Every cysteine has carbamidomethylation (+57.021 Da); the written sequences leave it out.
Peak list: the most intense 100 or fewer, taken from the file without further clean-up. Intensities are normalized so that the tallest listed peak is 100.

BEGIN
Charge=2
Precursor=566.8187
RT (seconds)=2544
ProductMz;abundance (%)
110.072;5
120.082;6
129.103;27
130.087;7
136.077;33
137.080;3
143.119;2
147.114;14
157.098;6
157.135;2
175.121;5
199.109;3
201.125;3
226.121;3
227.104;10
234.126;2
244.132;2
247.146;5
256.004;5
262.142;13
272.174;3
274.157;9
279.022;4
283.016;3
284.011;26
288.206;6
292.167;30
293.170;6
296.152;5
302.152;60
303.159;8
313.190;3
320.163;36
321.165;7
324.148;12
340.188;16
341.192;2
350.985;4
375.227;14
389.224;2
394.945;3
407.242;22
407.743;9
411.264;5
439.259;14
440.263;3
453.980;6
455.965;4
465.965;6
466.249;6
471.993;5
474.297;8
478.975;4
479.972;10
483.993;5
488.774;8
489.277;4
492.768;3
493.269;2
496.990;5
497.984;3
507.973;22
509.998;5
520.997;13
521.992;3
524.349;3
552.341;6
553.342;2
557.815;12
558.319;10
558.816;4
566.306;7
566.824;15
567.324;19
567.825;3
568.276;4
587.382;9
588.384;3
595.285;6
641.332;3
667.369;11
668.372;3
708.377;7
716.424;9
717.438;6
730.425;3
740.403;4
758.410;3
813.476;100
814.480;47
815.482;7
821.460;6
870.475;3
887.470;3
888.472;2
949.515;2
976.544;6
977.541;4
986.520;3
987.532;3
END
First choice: (carb)-IYPELVLDK
Assignment confidence: 0.99
Could also be: none found
PTMs: carbamylation on the N-terminus
Calculated monoisotopic mass: 1131.6176 Da
Cleavages seen: 8 of 8
Neutral mass: 1131.623 Da
Stretches of unproven order: none
Peak annotations:
- 129.103: a1
- 130.087: y1-17
- 136.077: imm Y
- 137.080: imm Y iso1
- 147.114: y1
- 157.098: b1
- 199.109: int. PE-28
- 227.104: int. PE
- 244.132: y2-18
- 262.142: y2
- 292.167: a2
- 293.170: a2 iso1
- 302.152: b2-18
- 320.163: b2
- 321.165: b2 iso1
- 340.188: int. PEL
- 341.192: int. PEL iso1
- 375.227: y3
- 389.224: a3
- 407.242: y7^2+
- 407.743: y7^2+ iso1
- 439.259: int. PELV
- 440.263: int. PELV iso1
- 474.297: y4
- 488.774: y8^2+
- 489.277: y8^2+ iso1
- 552.341: int. PELVL
- 553.342: int. PELVL iso1
- 557.815: prec-18^2+
- 558.319: prec-18^2+ iso1
- 558.816: prec-18^2+ iso2
- 566.824: prec^2+
- 567.324: prec^2+ iso1
- 567.825: prec^2+ iso2
- 587.382: y5
- 588.384: y5 iso1
- 641.332: b5-18
- 667.369: int. PELVLD
- 668.372: int. PELVLD iso1
- 716.424: y6
- 740.403: b6-18
- 758.410: b6
- 813.476: y7
- 814.480: y7 iso1
- 815.482: y7 iso2
- 976.544: y8
- 977.541: y8 iso1
- 986.520: b8
- 987.532: b8 iso1

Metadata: The sample analysed here came from Homo sapiens. Fragmentation used: HCD.